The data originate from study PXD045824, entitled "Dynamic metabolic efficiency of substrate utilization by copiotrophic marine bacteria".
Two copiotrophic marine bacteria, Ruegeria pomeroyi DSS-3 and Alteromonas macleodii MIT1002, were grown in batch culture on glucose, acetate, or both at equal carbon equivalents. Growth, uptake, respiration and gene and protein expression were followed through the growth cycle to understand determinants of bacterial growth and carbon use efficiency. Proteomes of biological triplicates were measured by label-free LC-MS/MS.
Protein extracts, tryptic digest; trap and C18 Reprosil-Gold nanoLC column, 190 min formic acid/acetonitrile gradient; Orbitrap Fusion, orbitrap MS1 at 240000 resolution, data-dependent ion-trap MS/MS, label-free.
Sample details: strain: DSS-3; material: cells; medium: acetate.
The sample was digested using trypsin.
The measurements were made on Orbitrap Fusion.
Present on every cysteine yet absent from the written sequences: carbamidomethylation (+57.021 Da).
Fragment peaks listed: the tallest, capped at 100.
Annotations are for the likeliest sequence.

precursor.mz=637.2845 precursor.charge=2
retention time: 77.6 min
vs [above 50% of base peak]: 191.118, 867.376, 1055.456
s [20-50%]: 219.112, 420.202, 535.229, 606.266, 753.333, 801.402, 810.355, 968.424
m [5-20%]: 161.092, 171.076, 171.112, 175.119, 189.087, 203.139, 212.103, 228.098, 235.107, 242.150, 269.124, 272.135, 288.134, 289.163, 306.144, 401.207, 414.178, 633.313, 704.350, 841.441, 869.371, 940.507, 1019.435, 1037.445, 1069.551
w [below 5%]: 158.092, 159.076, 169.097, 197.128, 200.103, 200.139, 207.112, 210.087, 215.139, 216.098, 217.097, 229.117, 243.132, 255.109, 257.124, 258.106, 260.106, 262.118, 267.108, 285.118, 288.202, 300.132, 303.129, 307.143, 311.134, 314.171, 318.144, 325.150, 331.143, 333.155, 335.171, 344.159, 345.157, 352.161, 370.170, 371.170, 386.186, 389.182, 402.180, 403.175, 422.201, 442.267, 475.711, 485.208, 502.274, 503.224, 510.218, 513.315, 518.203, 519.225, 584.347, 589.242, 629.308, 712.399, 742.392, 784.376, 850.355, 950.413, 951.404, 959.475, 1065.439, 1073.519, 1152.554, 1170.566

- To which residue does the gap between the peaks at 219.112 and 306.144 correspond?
  Measured gap 87.032 versus residue mass 87.032: a match to serine (S).

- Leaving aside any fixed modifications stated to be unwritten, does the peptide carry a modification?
  No.

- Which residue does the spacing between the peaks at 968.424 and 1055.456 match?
  The match is serine (S): gap 87.032, residue mass 87.032.

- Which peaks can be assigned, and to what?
  175.12 [y1 +R], 289.16 [y2 +N], 420.20 [y3 +M], 535.23 [y4 +D], 606.27 [y5 +A], 753.33 [y6 +F], 810.36 [y7 +G], 867.38 [y8 +G], 968.42 [y9 +T], 1055.46 [y10 +S], 219.11 [b2 +AF], 306.14 [b3 +S], 158.09 [y1-NH3], 272.14 [y2-NH3], 403.18 [y3-NH3], 518.20 [y4-NH3], 589.24 [y5-NH3], 850.36 [y8-NH3], 950.41 [y9-H2O], 951.40 [y9-NH3], 475.71 [y9-H2O++], 1037.45 [y10-H2O], 519.23 [y10-H2O++], 288.13 [b3-H2O], 389.18 [b4-H2O], 503.22 [b6-H2O], 191.12 [a2], 159.08 [int TG], 161.09 [int ST-CO], 171.08 [int ST-H2O], 189.09 [int ST], 207.11 [int FS-CO], 216.10 [int TGG], 217.10 [int FS-H2O], 235.11 [int FS], 262.12 [int GGF], 303.13 [int STGG], 333.16 [int GGFA]

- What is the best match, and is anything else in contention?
  AFSTGGFADMNR 99%
Likely co-fragmented peptide: AKLEAAGAEVELA [z=2] - 200.14 [b2], 203.14 [y2], 442.27 [b4], 712.40 [b8], 841.44 [b9], 940.51 [b10], 1069.55 [b11]